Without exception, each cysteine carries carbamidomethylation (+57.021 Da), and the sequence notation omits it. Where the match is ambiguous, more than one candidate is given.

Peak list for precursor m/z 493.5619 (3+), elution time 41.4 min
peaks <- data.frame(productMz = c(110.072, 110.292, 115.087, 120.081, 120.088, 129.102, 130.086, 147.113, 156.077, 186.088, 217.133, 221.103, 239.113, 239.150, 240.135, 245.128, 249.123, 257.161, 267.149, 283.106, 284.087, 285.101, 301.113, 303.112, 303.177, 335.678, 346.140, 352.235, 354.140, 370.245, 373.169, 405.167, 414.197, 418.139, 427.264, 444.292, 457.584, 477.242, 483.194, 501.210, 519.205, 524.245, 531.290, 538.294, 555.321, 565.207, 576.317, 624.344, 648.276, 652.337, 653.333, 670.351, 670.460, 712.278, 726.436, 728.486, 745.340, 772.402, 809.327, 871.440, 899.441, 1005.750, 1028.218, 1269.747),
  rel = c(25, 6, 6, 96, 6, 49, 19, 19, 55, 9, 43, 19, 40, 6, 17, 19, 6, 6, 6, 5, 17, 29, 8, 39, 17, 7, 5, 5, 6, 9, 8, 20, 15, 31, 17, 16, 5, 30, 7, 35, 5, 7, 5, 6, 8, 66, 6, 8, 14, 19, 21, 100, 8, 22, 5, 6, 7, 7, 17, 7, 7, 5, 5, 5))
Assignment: KQLGQDPFFDM[Oxidation]H 99%
Calculated mass: 1477.6660 Da
Error: -1.4 ppm
Bonds covered: 10 of 11
Fragment assignments: 110.072 immonium H, 120.081 b2-H2O^2, 156.077 y1, 186.088 internal GQ, 217.133 internal PF-CO, 239.113 y2-CH4SO, 239.150 b2-H2O, 240.135 b2-NH3, 245.128 internal PF, 257.161 b2, 283.106 y4^2, 285.101 y2-H2O, 301.113 internal GQD, 303.112 y2, 335.678 b6^2, 352.235 b3-H2O, 354.140 y3-CH4SO, 370.245 b3, 373.169 y6-CH4SO^2, 405.167 y6^2, 414.197 internal LGQD, 418.139 y3, 427.264 b4, 501.210 y4-CH4SO, 538.294 b5-NH3, 555.321 b5, 565.207 y4, 648.276 y5-CH4SO, 652.337 b6-H2O, 670.351 b6, 712.278 y5, 809.327 y6

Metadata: The sample was prepared from Homo sapiens. Fragmented by HCD.